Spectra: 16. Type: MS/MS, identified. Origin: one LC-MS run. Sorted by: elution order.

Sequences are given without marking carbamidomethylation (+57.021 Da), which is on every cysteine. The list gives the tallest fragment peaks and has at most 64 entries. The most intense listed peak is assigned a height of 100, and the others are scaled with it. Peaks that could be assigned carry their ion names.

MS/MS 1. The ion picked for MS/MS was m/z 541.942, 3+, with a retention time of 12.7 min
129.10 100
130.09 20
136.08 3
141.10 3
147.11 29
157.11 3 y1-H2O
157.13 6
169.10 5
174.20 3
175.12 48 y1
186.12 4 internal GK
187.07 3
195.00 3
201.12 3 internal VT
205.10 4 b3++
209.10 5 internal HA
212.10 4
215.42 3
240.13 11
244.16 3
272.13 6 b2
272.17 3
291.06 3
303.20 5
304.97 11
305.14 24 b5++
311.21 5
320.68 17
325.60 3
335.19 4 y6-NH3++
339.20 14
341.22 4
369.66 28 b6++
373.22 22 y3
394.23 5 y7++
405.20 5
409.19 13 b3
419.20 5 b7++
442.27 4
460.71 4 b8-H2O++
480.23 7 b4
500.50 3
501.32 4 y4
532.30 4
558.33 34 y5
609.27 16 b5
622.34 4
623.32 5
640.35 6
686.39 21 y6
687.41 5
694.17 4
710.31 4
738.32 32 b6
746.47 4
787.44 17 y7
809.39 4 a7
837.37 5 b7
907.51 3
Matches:
1. RDHAEEVTQGKPTR, high

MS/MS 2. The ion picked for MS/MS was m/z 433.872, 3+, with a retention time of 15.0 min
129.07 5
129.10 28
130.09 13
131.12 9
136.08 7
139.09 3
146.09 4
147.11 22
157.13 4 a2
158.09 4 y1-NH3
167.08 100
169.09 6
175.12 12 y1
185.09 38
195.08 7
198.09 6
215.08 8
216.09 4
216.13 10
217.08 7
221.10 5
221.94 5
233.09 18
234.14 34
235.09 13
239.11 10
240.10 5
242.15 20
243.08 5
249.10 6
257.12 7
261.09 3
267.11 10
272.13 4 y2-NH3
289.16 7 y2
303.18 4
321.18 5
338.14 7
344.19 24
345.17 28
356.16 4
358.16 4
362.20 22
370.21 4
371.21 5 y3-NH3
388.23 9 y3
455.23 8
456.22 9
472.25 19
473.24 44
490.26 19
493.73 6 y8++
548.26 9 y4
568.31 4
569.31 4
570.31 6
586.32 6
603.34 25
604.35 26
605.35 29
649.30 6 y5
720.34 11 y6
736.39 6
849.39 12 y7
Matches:
1. LAEHEATCVNR, fairly high

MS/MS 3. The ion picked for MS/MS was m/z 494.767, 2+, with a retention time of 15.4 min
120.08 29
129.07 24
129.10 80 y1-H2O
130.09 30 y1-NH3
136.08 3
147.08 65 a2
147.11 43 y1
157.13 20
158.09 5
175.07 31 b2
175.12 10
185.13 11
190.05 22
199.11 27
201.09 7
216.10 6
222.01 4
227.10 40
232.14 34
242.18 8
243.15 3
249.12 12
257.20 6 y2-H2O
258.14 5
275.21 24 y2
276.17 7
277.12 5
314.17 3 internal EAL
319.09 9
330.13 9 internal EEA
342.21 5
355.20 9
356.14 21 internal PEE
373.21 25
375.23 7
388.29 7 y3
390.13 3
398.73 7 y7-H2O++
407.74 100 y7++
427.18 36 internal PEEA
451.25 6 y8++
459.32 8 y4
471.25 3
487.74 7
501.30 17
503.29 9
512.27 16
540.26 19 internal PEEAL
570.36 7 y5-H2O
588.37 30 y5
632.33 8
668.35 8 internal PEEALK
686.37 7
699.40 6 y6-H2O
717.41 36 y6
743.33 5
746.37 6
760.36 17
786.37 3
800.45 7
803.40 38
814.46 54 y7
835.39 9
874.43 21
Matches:
1. SSPEEALKK, high

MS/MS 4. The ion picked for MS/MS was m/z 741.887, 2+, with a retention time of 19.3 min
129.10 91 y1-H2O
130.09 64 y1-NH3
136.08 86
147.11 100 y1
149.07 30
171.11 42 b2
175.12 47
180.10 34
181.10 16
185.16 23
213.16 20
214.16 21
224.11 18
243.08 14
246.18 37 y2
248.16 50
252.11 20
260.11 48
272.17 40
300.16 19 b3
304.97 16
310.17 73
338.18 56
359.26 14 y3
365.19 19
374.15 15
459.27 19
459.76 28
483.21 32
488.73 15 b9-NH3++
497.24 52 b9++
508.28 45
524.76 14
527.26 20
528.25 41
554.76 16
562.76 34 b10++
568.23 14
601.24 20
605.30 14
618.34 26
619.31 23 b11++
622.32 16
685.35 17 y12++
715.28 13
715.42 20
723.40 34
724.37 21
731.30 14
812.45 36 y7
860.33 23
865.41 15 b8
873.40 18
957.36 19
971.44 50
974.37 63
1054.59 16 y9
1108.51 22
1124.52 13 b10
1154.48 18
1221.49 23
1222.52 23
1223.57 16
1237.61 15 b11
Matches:
1. LGEENKGHQMLVK, high
Probable second peptide in the scan: MQNHGYENPTYK/2 at m/z 741.33, with b2 260.11, y2 310.17, b3 374.15, y4 508.28, b7 860.33, y8 971.44, b8 974.37, y9 1108.51

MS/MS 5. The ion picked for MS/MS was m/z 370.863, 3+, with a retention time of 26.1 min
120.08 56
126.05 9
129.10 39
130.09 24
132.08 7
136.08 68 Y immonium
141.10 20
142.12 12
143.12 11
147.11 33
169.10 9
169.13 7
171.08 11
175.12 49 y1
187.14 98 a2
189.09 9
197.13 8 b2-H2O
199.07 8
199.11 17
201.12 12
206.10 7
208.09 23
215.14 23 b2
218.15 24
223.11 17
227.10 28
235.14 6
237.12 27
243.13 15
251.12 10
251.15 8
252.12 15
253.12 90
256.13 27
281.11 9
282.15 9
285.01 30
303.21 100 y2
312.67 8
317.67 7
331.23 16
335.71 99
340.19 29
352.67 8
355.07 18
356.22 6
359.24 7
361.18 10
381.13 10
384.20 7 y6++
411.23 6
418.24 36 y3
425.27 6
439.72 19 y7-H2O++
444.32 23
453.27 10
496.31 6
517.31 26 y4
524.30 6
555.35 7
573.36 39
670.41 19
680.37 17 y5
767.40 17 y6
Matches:
1. TIESYVDKR, high
Probable second peptide in the scan: APELLAK/2 at m/z 371.23, with y1 147.11, b2 169.10, y2 218.15, y3 331.23, y4 444.32, b5 524.30, y5 573.36, y6 670.41

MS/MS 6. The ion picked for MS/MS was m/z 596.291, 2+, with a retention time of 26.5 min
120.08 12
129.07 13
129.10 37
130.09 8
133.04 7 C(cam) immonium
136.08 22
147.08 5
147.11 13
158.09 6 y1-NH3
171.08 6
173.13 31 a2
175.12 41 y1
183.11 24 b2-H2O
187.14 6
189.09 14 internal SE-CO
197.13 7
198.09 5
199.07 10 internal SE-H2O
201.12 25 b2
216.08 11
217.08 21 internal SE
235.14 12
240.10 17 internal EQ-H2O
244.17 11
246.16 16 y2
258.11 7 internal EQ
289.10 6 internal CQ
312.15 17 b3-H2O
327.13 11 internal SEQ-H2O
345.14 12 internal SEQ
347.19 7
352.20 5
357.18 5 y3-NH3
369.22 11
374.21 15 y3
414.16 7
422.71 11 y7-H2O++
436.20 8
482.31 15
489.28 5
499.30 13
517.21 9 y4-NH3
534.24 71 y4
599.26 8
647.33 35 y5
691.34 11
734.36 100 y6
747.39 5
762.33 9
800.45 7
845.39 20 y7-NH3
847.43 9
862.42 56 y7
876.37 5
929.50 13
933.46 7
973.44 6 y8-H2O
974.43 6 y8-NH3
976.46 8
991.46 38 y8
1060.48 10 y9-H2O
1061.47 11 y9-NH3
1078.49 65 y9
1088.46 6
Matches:
1. ISEQSICQAR, high

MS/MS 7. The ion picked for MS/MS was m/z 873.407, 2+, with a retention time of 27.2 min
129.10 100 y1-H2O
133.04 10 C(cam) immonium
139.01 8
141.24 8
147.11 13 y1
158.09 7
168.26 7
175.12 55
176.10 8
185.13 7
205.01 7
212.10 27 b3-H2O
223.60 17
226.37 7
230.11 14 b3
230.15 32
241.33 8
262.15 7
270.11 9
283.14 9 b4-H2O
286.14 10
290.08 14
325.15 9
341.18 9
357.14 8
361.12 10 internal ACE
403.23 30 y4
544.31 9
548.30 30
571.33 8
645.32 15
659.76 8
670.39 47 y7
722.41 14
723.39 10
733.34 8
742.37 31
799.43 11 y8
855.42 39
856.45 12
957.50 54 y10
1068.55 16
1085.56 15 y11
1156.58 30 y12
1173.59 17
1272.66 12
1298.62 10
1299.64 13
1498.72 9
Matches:
1. AASACEAQGTEGPLGQAK, fairly high

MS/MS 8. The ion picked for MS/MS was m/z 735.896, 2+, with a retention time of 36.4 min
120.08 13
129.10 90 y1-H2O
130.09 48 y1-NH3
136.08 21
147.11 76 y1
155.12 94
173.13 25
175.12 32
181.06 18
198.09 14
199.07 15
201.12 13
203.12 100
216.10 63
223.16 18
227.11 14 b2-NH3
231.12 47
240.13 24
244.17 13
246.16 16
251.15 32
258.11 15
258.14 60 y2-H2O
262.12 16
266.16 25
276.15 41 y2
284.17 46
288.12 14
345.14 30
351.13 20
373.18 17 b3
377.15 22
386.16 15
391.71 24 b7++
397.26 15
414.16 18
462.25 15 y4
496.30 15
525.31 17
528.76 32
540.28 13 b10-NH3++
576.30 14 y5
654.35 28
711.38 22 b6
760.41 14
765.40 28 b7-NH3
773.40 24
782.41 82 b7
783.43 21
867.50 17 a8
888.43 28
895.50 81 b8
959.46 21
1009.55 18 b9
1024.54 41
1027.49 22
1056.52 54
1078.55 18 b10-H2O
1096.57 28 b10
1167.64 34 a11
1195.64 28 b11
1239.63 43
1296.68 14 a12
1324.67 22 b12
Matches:
1. SREPLQAINSVEK, high
Probable second peptide in the scan: VMSQEIQEQLHK/2 at m/z 735.37, with b2 231.12, y2 284.17, y3 397.26, y4 525.31, y5 654.35, y8 1024.54, y10 1239.63

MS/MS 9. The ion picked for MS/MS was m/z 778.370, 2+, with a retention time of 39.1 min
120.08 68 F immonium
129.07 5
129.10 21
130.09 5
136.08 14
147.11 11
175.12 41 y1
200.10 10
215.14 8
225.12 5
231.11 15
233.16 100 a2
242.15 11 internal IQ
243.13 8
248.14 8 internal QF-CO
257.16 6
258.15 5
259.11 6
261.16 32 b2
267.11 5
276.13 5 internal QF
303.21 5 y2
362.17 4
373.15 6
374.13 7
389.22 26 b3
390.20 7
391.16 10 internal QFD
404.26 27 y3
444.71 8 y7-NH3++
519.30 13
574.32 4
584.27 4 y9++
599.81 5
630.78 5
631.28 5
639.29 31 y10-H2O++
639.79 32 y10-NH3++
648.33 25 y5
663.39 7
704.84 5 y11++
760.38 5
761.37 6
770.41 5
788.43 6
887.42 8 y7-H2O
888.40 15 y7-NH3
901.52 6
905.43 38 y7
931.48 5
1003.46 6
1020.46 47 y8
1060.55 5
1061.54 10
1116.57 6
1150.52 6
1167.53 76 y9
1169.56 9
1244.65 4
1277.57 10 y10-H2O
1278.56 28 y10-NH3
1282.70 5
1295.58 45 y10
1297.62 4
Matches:
1. FIQFDQEEDTKR, high

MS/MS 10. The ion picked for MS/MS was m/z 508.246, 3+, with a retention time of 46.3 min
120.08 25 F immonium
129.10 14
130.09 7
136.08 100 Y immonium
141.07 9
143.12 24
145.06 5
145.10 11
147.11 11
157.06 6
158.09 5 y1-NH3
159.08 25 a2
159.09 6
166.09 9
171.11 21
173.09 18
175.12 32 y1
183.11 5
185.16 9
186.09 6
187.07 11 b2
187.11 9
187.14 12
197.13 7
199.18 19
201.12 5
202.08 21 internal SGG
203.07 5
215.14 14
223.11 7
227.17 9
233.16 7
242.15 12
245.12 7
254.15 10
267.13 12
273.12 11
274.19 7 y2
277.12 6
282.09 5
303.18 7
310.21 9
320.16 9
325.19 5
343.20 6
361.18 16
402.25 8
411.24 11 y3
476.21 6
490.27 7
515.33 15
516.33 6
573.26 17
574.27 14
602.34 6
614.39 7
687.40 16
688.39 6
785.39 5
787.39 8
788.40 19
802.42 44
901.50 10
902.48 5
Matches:
1. DAYSGGSVDLFHVR, fairly high

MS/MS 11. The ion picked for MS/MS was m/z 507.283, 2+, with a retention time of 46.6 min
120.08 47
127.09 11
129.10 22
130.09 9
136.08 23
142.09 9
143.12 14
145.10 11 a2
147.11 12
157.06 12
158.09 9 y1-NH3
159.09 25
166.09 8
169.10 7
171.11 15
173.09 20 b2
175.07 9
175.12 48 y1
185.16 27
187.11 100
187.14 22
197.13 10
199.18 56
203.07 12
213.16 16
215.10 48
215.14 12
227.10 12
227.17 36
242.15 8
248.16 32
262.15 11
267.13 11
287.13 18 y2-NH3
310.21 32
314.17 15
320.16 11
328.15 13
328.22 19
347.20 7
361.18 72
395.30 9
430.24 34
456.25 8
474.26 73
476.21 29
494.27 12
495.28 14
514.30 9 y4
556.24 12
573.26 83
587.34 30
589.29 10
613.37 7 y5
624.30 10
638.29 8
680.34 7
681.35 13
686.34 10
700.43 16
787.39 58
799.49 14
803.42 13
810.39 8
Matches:
1. TALDVPLER, fairly high
Probable second peptide in the scan: DVVILPETK/2 at m/z 507.30, with y1 147.11, b2 215.10, y2 248.16, b3 314.17, y4 474.26, y5 587.34, y6 700.43, y7 799.49

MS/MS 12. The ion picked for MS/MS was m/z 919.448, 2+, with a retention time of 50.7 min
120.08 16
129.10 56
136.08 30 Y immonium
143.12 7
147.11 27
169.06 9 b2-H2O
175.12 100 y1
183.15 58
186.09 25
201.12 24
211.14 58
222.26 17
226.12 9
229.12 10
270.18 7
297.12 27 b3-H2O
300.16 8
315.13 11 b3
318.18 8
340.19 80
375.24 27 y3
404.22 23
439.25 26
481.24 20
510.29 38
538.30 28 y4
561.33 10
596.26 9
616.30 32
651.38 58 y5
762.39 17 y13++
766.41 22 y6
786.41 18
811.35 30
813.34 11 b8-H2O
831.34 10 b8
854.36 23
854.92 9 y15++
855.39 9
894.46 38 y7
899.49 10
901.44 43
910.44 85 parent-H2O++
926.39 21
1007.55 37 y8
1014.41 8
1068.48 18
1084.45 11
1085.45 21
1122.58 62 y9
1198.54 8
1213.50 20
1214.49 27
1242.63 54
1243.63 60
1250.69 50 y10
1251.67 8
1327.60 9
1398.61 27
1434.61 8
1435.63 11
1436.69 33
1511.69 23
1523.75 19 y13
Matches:
1. EGQSGEKDIQDIYSIR, high

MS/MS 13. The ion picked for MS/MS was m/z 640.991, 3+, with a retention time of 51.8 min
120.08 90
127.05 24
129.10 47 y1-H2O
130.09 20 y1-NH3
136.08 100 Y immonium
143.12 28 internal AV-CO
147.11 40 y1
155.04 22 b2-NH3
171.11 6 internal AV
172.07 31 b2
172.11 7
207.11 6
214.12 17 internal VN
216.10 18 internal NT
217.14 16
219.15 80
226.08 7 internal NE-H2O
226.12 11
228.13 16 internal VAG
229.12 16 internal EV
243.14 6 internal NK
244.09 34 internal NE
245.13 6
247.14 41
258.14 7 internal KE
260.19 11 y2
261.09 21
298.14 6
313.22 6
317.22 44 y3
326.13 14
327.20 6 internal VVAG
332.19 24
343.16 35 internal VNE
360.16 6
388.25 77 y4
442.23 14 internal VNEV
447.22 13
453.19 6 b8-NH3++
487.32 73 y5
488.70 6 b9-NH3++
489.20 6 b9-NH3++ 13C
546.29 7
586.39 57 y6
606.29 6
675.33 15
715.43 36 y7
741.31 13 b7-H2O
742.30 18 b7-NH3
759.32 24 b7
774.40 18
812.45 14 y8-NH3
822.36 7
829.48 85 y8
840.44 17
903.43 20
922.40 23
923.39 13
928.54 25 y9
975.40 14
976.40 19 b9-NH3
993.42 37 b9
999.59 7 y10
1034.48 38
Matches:
1. GNTDNKEYAVNEVVAGIK, high

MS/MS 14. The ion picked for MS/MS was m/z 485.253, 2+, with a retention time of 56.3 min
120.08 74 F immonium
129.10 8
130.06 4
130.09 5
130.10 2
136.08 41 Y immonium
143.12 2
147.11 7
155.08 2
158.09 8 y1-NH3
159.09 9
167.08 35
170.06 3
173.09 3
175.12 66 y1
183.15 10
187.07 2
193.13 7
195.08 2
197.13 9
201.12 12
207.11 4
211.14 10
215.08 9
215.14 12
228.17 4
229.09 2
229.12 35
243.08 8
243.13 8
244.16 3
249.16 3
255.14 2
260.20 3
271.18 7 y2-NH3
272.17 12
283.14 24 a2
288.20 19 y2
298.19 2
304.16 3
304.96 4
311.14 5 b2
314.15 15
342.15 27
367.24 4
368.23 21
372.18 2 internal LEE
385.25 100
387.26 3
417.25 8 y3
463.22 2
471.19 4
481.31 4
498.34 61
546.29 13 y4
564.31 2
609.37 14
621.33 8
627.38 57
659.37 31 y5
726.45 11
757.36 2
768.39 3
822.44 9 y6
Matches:
1. FYLEEIR, high

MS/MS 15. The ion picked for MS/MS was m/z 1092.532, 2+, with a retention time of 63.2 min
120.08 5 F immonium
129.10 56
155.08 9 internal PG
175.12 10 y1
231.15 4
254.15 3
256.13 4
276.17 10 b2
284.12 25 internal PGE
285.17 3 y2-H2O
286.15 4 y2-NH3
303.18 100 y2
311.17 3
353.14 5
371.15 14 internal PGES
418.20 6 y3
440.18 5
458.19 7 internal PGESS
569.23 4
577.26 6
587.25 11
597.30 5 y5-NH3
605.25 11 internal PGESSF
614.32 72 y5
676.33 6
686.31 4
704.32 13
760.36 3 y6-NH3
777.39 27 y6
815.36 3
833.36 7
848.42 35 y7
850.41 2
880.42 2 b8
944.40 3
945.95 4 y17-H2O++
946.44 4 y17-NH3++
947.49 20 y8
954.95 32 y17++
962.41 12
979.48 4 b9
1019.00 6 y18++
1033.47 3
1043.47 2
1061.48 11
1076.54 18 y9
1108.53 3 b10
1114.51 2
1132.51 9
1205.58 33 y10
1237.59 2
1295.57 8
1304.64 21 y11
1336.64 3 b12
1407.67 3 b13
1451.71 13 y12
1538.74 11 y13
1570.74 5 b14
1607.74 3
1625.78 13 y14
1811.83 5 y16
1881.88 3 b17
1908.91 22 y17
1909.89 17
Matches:
1. FKPGESSFVEEVAYPVDQR, high

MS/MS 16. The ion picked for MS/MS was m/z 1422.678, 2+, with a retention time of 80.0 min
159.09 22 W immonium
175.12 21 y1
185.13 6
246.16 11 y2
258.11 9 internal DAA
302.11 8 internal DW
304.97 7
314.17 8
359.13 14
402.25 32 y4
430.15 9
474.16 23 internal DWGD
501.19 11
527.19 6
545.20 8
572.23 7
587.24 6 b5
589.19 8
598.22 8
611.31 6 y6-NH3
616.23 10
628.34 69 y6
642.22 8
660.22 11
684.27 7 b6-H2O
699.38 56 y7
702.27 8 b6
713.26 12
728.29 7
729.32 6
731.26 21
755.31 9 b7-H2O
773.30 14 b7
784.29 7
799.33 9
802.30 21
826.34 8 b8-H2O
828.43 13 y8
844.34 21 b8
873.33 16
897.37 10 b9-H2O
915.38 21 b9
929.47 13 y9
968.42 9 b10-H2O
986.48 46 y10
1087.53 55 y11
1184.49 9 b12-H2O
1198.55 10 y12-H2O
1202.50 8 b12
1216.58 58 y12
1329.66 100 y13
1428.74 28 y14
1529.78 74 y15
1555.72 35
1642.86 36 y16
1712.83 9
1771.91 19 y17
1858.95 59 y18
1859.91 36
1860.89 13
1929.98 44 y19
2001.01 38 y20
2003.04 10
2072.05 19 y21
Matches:
1. IDWGDDAAAASEITVLETGTEAPEGVAR, high

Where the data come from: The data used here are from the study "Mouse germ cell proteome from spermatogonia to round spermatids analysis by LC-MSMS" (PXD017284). Species sampled: Mus musculus. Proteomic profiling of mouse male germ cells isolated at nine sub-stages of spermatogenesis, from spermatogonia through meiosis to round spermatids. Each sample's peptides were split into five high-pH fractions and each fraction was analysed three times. Conditions of this sample: material: male germ cells; time: round spermatids; fraction: fraction 1. Cleaved with trypsin. Acquisition: HCD on Q Exactive HF.